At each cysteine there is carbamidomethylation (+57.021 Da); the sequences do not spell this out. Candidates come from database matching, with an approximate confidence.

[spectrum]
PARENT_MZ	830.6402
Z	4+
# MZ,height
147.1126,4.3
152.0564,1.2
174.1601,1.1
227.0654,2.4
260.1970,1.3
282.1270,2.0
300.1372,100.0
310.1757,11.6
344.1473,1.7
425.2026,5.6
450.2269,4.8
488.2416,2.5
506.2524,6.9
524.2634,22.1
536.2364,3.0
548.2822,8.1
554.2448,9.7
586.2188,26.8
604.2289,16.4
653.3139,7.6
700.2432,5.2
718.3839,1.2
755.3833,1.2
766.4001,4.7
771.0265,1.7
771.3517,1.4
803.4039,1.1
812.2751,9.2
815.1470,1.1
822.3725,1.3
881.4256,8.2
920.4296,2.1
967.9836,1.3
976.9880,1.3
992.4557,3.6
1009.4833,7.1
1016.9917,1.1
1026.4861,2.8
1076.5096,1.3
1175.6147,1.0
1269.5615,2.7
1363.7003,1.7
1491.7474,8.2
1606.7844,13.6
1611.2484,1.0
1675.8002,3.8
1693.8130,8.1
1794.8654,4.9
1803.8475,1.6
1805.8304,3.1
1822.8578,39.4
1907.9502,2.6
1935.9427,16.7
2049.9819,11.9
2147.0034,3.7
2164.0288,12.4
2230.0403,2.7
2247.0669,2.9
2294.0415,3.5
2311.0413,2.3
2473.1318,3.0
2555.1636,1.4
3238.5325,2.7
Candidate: RYLDGLTAERTSQNSELN[Deamidated]NM[Oxidation]QDLVEDYK
Estimated probability: 40%
Not ruled out: RYLDGLTAERTSQN[Deamidated]SELNNM[Oxidation]QDLVEDYK (prob. 40%); RYLDGLTAERTSQNSELNN[Deamidated]M[Oxidation]QDLVEDYK (prob. 10%)
Organism: Homo sapiens
Precursor neutral mass: 3318.532 Da
Explained peaks, assuming the first: y(1) at 147.1126, y(2) at 310.1757, internal VED at 344.1473, y(3) at 425.2026, y(4)-H2O at 536.2364, b(4) at 548.2822, y(4) at 554.2448, y(5) at 653.3139, b(6) at 718.3839, y(6) at 766.4001, b(20)(3+) at 771.0265, b(14)(2+) at 803.4039, y(7) at 881.4256, b(17)(2+) at 967.9836, y(8)-NH3 at 992.4557, y(8) at 1009.4833, b(10) at 1175.6147, b(12) at 1363.7003, b(13) at 1491.7474, b(15)-NH3 at 1675.8002, b(16)-H2O at 1803.8475, b(18) at 2049.9819, b(19)-NH3 at 2147.0034, b(19) at 2164.0288, b(20)-CH4SO at 2247.0669, b(20)-NH3 at 2294.0415, b(20) at 2311.0413

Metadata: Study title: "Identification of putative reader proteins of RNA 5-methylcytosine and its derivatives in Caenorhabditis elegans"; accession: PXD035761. Biological source: Caenorhabditis elegans. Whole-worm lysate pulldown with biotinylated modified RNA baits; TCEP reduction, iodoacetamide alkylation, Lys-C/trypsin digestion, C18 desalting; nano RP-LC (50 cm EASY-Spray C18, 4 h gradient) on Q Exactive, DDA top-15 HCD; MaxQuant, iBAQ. Sample details: material: whole worm lysate, RNA bait pulldown; time: gravid adult; medium: NGM plates with E. coli HB101. Digest: trypsin. Recorded on Q Exactive. Fragment peaks have been charge-reduced to 1+ wherever their charge could be determined.